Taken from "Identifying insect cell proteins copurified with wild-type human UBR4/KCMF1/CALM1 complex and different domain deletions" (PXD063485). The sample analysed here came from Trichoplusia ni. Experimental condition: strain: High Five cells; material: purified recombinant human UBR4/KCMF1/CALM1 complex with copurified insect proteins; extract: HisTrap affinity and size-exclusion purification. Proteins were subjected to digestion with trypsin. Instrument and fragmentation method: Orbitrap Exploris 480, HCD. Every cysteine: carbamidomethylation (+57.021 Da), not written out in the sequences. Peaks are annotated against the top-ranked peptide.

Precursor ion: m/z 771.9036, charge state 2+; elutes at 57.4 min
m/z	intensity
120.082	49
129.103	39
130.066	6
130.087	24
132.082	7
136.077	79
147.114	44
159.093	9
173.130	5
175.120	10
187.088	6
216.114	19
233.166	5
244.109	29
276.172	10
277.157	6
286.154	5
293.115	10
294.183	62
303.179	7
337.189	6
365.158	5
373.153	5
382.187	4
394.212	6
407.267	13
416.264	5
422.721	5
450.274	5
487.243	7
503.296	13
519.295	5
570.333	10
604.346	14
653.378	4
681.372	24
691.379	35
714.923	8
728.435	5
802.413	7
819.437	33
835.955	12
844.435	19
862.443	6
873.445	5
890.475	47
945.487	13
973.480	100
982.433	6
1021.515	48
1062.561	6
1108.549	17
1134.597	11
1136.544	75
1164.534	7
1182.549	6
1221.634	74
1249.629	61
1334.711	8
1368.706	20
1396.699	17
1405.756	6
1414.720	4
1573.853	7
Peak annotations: {"Imm-F": 120.082, "y1-H2O": 129.103, "y1-NH3": 130.087, "Imm-Y": 136.077, "y1": 147.114, "y2-H2O": 276.172, "y2-NH3": 277.157, "internal-YE": 293.115, "y2": 294.183, "b3-NH3": 365.158, "b3": 382.187, "y3": 407.267, "b7^2+": 422.721, "b8^2+": 487.243, "y4": 570.333, "a6": 653.378, "b6": 681.372, "b7": 844.435, "y6": 862.443, "a8": 945.487, "b8": 973.480, "y8": 1062.561, "a9": 1108.549, "b9": 1136.544, "a10": 1221.634, "b10": 1249.629, "a11": 1368.706, "b11": 1396.699}
Hits: {"(pyro)-QNRVSIYEYLFK": 0.99}
Monoisotopic mass: 1541.7878 Da; Explained intensity: 66%; Cleavages seen: 8 of 11; Organism: Trichoplusia ni; Observed mass: 1541.793 Da; Order not fixed by the main ion series: Q1-R3, S5-I6